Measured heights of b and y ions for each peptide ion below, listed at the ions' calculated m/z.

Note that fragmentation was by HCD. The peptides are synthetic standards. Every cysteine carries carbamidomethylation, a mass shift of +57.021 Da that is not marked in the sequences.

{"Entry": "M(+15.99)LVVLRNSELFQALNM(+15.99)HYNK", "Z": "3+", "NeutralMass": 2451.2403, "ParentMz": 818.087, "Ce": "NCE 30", "peaks": [[147.1128, 423, "y1"], [261.1267, 934, "b2"], [261.1557, 558, "y2"], [360.1952, 999, "b3"], [424.2191, 311, "y3"], [459.2636, 153, "b4"], [468.2238, 136, "y7^2"], [503.7424, 230, "y8^2"], [529.7868, 845, "b9^2"], [561.2780, 348, "y4"], [567.7717, 158, "y9^2"], [586.3288, 478, "b10^2"], [641.3058, 207, "y10^2"], [659.8630, 144, "b11^2"], [708.3134, 259, "y5"], [723.8923, 263, "b12^2"], [759.4109, 291, "b13^2"], [762.3692, 393, "y12^2"], [822.3563, 749, "y6"], [935.4404, 706, "y7"], [940.9572, 126, "y15^2"], [997.4993, 249, "y16^2"], [1006.4775, 935, "y8"], [1015.0215, 311, "b17^2"], [1047.0334, 460, "y17^2"], [1058.5663, 915, "b9"], [1096.5532, 546, "b18^2"], [1096.5676, 546, "y18^2"], [1134.5360, 482, "y9"], [1153.5747, 214, "b19^2"], [1171.6504, 789, "b10"], [1281.6045, 209, "y10"], [1318.7188, 436, "b11"]]}

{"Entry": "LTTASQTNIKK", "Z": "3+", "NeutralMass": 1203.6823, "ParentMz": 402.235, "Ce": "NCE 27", "peaks": [[147.1128, 225, "y1"], [215.1390, 399, "b2"], [275.2078, 238, "y2"], [366.2242, 40, "y6^2"], [388.2918, 87, "y3"], [409.7402, 469, "y7^2"], [445.2587, 489, "y8^2"], [495.7826, 875, "y9^2"], [502.3347, 174, "y4"], [546.3064, 572, "y10^2"], [603.3824, 388, "y5"], [731.4410, 202, "y6"], [817.4050, 19, "b8"], [818.4730, 999, "y7"], [889.5101, 540, "y8"], [990.5579, 27, "y9"]]}

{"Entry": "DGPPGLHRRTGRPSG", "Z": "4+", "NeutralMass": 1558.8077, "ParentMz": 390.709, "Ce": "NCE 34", "peaks": [[173.0557, 26, "b2"], [260.1241, 19, "y3"], [398.5585, 71, "y11^3"], [416.2252, 28, "y4"], [430.9095, 999, "y12^3"], [463.2604, 188, "y13^3"], [482.2675, 82, "y14^3"], [574.2944, 12, "y6"], [597.3342, 18, "y11^2"], [645.8605, 83, "y12^2"]]}